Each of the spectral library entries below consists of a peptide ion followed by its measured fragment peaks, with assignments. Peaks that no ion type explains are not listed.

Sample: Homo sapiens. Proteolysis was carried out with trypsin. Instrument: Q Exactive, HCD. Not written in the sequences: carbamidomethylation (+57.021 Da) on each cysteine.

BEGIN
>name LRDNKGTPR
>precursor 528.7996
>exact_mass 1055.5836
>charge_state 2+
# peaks
* <175.12, 115> (y1)
* <253.17, 95> (b2-NH3)
* <255.14, 68> (y2-NH3)
* <270.19, 69> (b2)
* <272.17, 89> (y2)
* <385.22, 180> (b3)
* <519.79, 388> (precursor-H2O^2)
* <520.29, 1000> (precursor-NH3^2)
* <558.34, 64> (y5)
* <672.38, 190> (y6)
* <757.43, 80> (a7)
* <768.41, 59> (b7-NH3)
* <785.42, 120> (b7)
* <787.40, 315> (y7)
END
Reliability: 0.98

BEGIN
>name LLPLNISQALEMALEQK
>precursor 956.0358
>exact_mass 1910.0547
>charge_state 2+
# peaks
* <104.05, 24> (immonium M)
* <129.10, 85> (y1-H2O)
* <130.09, 34> (y1-NH3)
* <147.11, 81> (y1)
* <183.15, 450> (internal LP-CO)
* <199.18, 247> (a2)
* <200.14, 124> (internal LN-CO)
* <211.14, 335> (internal LP)
* <227.18, 140> (b2)
* <228.13, 126> (internal LN)
* <257.16, 71> (y2-H2O)
* <258.11, 22> (internal EQ)
* <258.14, 133> (y2-NH3)
* <275.17, 143> (y2)
* <315.17, 24> (internal NIS)
* <324.23, 114> (b3)
* <325.19, 989> (internal PLN)
* <341.22, 42> (internal LNI)
* <386.20, 160> (y3-H2O)
* <400.22, 28> (internal ISQA)
* <404.21, 141> (y3)
* <438.27, 405> (internal LPLN)
* <445.21, 36> (internal ALEM)
* <517.30, 230> (y4)
* <523.36, 42> (a5)
* <525.30, 106> (internal PLNIS)
* <534.33, 105> (b5-NH3)
* <551.35, 85> (b5)
* <588.33, 215> (y5)
* <647.41, 35> (b6-NH3)
* <653.36, 71> (internal PLNISQ)
* <664.44, 52> (b6)
* <719.37, 244> (y6)
* <830.41, 37> (y7-H2O)
* <833.95, 28> (y15-H2O^2)
* <834.44, 97> (y15-NH3^2)
* <842.95, 247> (y15^2)
* <843.45, 284> (y15^2 M+1)
* <848.42, 251> (y7)
* <899.49, 23> (y16^2)
* <899.99, 29> (y16^2 M+1)
* <961.50, 272> (y8)
* <1032.54, 359> (y9)
* <1142.59, 27> (y10-H2O)
* <1143.57, 97> (y10-NH3)
* <1160.60, 206> (y10)
* <1229.62, 41> (y11-H2O)
* <1230.61, 65> (y11-NH3)
* <1247.63, 1000> (y11)
* <1343.69, 24> (y12-NH3)
* <1360.71, 223> (y12)
* <1457.73, 45> (y13-NH3)
* <1474.75, 309> (y13)
* <1587.84, 75> (y14)
* <1684.89, 135> (y15)
END
Reliability: 0.99

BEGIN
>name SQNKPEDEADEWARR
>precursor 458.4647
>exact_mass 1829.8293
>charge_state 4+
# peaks
* <102.06, 46> (immonium E)
* <112.09, 14> (immonium R-NH3)
* <159.09, 18> (immonium W)
* <175.12, 87> (y1)
* <199.07, 31> (b2-NH3)
* <199.11, 47> (internal PE-CO)
* <209.09, 132> (internal PE-H2O)
* <216.10, 93> (b2)
* <227.10, 36> (internal PE)
* <243.14, 27> (internal NK)
* <245.08, 28> (internal ED)
* <294.67, 62> (y4^2)
* <314.19, 11> (y2-NH3)
* <342.13, 17> (internal PED)
* <350.19, 31> (y5-H2O^2)
* <359.19, 229> (y5^2)
* <385.23, 34> (y3-NH3)
* <416.71, 75> (y6^2)
* <452.22, 150> (y7^2)
* <471.17, 17> (internal PEDE)
* <501.24, 28> (y12^3)
* <507.74, 59> (y8-H2O^2)
* <516.75, 211> (y8^2)
* <571.30, 49> (y4-NH3)
* <574.26, 205> (y9^2)
* <588.34, 15> (y4)
* <629.77, 33> (y10-H2O^2)
* <638.78, 104> (y10^2)
* <657.24, 44> (internal PEDEAD)
* <678.30, 47> (y11-H2O^2)
* <678.80, 49> (y11-NH3^2)
* <687.31, 1000> (y11^2)
* <717.38, 41> (y5)
* <751.35, 27> (y12^2)
* <815.38, 29> (y6-NH3)
END
Reliability: 0.99